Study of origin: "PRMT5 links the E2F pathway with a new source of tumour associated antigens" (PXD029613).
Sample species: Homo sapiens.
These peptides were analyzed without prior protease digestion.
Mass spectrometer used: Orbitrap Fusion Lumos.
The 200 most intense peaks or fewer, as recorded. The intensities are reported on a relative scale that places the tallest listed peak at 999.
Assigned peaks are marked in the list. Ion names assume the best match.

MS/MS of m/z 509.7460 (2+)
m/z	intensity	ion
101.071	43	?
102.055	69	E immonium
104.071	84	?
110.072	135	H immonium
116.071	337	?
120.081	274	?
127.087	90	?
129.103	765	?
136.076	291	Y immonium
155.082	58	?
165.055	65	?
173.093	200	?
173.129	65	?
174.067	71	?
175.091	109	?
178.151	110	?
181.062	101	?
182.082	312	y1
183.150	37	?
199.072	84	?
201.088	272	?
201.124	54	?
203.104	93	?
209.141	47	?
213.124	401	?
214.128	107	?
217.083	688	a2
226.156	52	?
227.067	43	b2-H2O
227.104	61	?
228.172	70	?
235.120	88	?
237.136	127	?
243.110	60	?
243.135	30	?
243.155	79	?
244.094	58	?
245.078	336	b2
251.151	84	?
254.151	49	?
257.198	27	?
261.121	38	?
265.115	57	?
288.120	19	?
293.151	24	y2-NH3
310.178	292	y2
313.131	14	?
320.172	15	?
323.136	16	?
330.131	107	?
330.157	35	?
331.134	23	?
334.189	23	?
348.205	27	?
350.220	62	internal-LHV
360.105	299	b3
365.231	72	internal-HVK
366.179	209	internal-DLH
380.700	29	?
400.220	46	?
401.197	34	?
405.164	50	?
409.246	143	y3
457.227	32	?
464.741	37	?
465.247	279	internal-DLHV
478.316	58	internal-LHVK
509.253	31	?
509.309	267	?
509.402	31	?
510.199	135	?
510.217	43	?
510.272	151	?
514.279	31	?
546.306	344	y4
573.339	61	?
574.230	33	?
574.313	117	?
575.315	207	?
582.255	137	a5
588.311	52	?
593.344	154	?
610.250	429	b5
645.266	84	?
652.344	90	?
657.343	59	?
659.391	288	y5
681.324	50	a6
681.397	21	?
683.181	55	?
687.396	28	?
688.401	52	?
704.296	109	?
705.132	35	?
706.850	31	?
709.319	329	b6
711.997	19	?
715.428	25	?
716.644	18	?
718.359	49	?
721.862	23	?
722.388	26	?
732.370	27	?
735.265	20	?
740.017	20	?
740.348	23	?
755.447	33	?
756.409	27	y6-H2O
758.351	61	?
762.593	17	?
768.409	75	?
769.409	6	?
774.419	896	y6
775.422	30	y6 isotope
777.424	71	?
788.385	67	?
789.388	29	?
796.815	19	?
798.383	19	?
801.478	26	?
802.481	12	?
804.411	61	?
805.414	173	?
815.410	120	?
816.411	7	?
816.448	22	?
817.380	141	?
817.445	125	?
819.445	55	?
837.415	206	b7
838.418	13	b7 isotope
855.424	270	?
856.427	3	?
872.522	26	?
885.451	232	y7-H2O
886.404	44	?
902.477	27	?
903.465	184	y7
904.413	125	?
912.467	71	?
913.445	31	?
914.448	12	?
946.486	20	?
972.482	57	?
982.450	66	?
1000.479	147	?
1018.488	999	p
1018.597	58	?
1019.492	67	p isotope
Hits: {"DEDLHVKY": "firm, 99%"}
Modified residues: none
Calculated monoisotopic mass: 1017.4767 Da
Mass error: +0.7 ppm
Bond coverage: 7 of 7
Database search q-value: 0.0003
Protein: Solute carrier family 12 member 4 (SLC12A4, Q9UP95)
Residues: 701-708
Protein's organism: Homo sapiens
Precursor neutral mass: 1017.477 Da
Residues whose order the peaks leave open: none